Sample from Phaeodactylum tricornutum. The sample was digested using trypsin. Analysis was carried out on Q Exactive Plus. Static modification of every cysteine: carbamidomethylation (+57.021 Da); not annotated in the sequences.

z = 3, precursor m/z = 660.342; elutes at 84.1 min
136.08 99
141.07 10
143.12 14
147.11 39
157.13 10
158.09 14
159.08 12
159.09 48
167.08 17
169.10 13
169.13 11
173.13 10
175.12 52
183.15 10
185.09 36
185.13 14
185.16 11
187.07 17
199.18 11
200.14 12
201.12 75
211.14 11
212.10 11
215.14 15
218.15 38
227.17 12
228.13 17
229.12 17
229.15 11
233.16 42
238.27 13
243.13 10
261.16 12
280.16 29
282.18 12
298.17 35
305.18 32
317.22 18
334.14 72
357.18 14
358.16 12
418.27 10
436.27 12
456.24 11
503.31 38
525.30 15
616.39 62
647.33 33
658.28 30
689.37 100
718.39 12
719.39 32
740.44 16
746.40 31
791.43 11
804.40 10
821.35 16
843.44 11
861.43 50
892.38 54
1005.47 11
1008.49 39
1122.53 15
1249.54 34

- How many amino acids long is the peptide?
  Length: 18 residues.

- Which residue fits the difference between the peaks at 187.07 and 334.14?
  For a gap of 147.07, the match is phenylalanine (F), with residue mass 147.07.

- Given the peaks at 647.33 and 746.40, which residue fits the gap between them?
  For a gap of 99.07, the match is valine (V), with residue mass 99.07.

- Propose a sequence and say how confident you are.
  ADFIPSILNFDVDNLSAK
Match probability: 99%

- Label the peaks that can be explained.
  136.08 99 ?
141.07 10 ?
143.12 14 ?
147.11 39 y1+
157.13 10 ?
158.09 14 ?
159.08 12 a2+
159.09 48 ?
167.08 17 ?
169.10 13 ?
169.13 11 ?
173.13 10 ?
175.12 52 ?
183.15 10 ?
185.09 36 ?
185.13 14 ?
185.16 11 ?
187.07 17 b2+
199.18 11 ?
200.14 12 y2-H2O+
201.12 75 y2-NH3+
211.14 11 ?
212.10 11 ?
215.14 15 ?
218.15 38 y2+
227.17 12 ?
228.13 17 ?
229.12 17 ?
229.15 11 ?
233.16 42 ?
238.27 13 ?
243.13 10 ?
261.16 12 ?
280.16 29 IPS-H2O internal
282.18 12 ?
298.17 35 IPS internal
305.18 32 y3+
317.22 18 ?
334.14 72 b3+
357.18 14 ?
358.16 12 ?
418.27 10 y4+
436.27 12 ?
456.24 11 ?
503.31 38 ?
525.30 15 PSILN internal
616.39 62 ?
647.33 33 y6+
658.28 30 ?
689.37 100 ?
718.39 12 ?
719.39 32 ?
740.44 16 ?
746.40 31 y7+
791.43 11 ?
804.40 10 ?
821.35 16 ?
843.44 11 ?
861.43 50 y8+
892.38 54 ?
1005.47 11 ?
1008.49 39 y9+
1122.53 15 y10+
1249.54 34 ?

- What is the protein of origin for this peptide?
  Dynein heavy chain, cytoplasmic (DHC1, B7GDZ2), residues 3101 to 3118.

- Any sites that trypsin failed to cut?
  Zero.